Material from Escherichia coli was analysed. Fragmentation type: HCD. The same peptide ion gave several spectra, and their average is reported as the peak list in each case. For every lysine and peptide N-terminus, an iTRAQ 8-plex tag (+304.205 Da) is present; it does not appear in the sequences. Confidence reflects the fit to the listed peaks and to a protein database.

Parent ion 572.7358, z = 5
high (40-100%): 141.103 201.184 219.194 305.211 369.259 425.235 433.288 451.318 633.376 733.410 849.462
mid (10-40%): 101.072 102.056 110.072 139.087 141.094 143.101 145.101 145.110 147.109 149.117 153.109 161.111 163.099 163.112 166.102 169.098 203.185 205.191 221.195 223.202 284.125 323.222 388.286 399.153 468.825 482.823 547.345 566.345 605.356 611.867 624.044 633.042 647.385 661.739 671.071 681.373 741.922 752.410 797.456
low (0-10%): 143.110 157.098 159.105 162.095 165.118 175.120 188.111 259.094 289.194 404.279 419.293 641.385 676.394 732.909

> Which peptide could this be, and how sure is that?
KQVEEAGDKLPADDK [almost certain]

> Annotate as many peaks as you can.
b9^3 at 633.376, b2^2 at 433.288, y1 at 451.318, intact tag at 305.211, y5^2 at 425.235, b1^2 at 369.259, y5 at 849.462, b8^2 at 733.410, b3^2 at 482.823, b5^2 at 611.867, b4^2 at 547.345, y3 at 681.373, b10^3 at 671.071, y4 at 752.410, y2 at 566.345, E immonium at 102.056, internal PAD at 284.125, internal PADD at 399.153, b6^2 at 647.385, internal GDK at 605.356, Q immonium at 101.072, internal AGDK at 676.394

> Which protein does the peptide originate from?
Chaperone protein DnaK (dnaK, P0A6Y8), residues 548 to 562.

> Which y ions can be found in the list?
y1, y2, y3, y4 and y5.